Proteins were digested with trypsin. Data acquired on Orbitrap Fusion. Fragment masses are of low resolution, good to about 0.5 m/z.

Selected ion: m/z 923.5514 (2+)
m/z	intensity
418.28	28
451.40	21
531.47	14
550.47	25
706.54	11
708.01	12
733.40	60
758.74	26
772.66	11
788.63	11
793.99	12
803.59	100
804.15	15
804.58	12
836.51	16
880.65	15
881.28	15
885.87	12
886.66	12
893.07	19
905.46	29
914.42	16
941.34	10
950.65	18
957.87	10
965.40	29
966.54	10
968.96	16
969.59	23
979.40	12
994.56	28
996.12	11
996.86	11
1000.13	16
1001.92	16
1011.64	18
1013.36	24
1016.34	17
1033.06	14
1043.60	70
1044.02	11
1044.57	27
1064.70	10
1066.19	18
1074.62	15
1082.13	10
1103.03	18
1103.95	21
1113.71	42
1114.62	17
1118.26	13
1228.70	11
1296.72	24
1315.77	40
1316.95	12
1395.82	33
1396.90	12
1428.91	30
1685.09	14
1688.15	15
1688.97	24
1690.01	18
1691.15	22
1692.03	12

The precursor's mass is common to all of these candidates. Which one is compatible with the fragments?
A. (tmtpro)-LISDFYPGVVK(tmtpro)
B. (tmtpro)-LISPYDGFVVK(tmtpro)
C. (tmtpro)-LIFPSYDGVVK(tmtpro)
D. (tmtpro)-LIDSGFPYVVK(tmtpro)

(A)

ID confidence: very strong
Peaks accounted for: b_1 = 418.28; y_1 = 451.40; b_2 = 531.47; y_2 = 550.47; y_4 = 706.54; b_4 = 733.40; y_5 = 803.59; b_5 = 880.65; b_6 = 1043.60; y_7 = 1113.71; y_7 M+1 = 1114.62; y_8 = 1228.70; b_9 = 1296.72; y_9 = 1315.77; y_9 M+1 = 1316.95; b_10 = 1395.82; b_10 M+1 = 1396.90; y_10 = 1428.91